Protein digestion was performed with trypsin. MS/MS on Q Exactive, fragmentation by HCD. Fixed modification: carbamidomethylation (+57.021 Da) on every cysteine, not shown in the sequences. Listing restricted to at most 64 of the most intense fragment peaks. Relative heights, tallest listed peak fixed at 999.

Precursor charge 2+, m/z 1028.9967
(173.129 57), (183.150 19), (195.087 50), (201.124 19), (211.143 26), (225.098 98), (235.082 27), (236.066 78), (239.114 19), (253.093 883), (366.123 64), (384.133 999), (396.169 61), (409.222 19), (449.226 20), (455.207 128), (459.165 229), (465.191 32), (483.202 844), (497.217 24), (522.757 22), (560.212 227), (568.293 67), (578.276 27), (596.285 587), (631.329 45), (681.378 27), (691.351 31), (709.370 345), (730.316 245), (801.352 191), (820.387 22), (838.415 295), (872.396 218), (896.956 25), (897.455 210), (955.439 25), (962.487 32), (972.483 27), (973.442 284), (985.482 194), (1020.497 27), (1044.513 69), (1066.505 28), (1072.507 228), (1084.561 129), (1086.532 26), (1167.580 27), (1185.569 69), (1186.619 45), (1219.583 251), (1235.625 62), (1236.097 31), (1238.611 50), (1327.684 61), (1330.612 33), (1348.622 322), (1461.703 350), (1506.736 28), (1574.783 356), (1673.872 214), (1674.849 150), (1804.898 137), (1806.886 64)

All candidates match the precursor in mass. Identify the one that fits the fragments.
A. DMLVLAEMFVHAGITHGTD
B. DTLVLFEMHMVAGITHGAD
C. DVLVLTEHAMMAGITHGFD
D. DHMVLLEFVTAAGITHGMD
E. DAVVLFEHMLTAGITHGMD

D (DHMVLLEFVTAAGITHGMD).

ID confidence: 99%
What each peak is:
173.129	VT-CO internal
195.087	HG internal
201.124	VT internal
225.098	a2
235.082	b2-H2O
239.114	TH internal
253.093	b2
366.123	b3-H2O
384.133	b3
409.222	GITH internal
455.207	a4
459.165	y4
465.191	b4-H2O
483.202	b4
560.212	y5
568.293	a5
578.276	b5-H2O
596.285	b5
681.378	a6
691.351	b6-H2O
709.370	b6
730.316	y7
801.352	y8
838.415	b7
872.396	y9
896.956	b17^2+
955.439	y10-H2O
962.487	b18^2+
973.442	y10
985.482	b8
1072.507	y11
1084.561	b9
1167.580	b10-H2O
1219.583	y12
1238.611	b11-H2O
1327.684	b12
1330.612	y13-H2O
1348.622	y13
1461.703	y14
1574.783	y15
1673.872	y16
1804.898	y17